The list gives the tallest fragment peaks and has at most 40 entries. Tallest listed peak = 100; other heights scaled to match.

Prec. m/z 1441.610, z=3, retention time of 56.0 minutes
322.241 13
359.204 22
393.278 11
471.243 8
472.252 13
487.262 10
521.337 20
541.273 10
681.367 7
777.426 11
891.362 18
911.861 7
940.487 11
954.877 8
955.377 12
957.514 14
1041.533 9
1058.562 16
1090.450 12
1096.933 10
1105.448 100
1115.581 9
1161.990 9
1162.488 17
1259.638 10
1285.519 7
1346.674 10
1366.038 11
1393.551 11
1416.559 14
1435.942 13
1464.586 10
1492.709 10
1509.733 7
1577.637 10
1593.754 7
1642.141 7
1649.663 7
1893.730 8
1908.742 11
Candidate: (tmtpro)-AQC(cam)IYTGGSSYTC(cam)SC(cam)LPGFSGDGQAC(cam)QDVDEC(cam)QPSR [very strong, 99%]
Explained intensity: 88%
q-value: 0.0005
Source protein: Nidogen-1 (NID1, P14543)
Organism: Homo sapiens
Observed mass: 4321.808 Da
Residues the ladder does not order: G8-S9, S14-C15, L16-F19, S20-D22, G23-Q24, C26-Q27, D28-V29, D30-C32, P34-R36
Peak assignments: y3 = 359.204, c1 = 393.278, z4 = 471.243, z4+H = 472.252, y4 = 487.262, c2 = 521.337, c3 = 681.367, b4 = 777.426, y7 = 891.362, b5 = 940.487, y17²⁺ = 954.877, y17²⁺ 13C = 955.377, c5 = 957.514, b6 = 1041.533, c6 = 1058.562, z9+H = 1090.450, y20-NH3²⁺ = 1096.933, y9 = 1105.448, c7 = 1115.581, y21²⁺ = 1161.990, y21²⁺ 13C = 1162.488, c9 = 1259.638, y23²⁺ = 1285.519, c10 = 1346.674, y11 = 1393.551, precursor-NH3³⁺ = 1435.942, y12 = 1464.586, b11 = 1492.709, c11 = 1509.733, z13+H = 1577.637, b12 = 1593.754, y14 = 1649.663, z17+H = 1893.730, y17 = 1908.742

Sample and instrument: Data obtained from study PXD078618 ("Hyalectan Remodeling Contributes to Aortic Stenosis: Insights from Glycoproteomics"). The origin of the sample is Homo sapiens. Experimental condition: material: aortic valve leaflet; extract: guanidine HCl extract, glycopeptide enriched (HILIC-Z); multiplexed groups: control valve, noncalcified and calcified regions of diseased valve, pooled reference. Proteins were proteolysed with trypsin. Mass spectrometer Orbitrap Ascend, fragmentation EThcD.